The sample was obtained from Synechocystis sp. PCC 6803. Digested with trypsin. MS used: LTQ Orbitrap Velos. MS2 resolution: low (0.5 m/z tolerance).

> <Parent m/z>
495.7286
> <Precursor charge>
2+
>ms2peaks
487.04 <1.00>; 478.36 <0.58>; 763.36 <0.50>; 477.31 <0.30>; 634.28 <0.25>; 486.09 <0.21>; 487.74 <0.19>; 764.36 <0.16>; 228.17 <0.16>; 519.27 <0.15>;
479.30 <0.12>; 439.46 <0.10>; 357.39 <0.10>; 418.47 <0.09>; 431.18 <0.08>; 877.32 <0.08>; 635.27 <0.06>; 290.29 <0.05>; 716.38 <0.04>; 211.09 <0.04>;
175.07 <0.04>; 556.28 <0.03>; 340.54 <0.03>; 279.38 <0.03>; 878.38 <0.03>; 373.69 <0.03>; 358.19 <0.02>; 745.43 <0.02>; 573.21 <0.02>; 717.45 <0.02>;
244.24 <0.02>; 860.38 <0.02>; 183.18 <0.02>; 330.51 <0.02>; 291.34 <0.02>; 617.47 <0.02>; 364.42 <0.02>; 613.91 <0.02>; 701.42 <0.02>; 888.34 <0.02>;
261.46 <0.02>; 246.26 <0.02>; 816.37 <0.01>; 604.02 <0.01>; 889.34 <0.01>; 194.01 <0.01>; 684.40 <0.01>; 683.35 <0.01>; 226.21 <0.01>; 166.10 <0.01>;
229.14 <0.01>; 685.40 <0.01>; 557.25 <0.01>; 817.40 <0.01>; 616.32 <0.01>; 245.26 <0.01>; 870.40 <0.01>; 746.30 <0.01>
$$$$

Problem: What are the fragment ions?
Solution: 175.07: y1, 211.09: b2-NH3, 228.17: b2, 290.29: y2, 357.39: b3, 418.47: y3, 439.46: y7 2+, 487.04: parent-H2O 2+, 519.27: y4, 556.28: b5-NH3, 557.25: b5-NH3 isotope, 573.21: b5, 634.28: y5, 635.27: y5 isotope, 745.43: y6-H2O, 763.36: y6, 764.36: y6 isotope, 860.38: y7-NH3, 877.32: y7, 878.38: y7 isotope

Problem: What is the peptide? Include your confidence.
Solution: LNEDTQDR
Reliability: 0.99

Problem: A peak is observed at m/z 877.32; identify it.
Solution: m/z 877.32 corresponds to y7, i.e. the last 7 residues (NEDTQDR), charge 1+.

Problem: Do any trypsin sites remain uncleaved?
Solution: Missed sites: 0.

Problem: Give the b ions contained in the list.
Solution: b2, b3 and b5.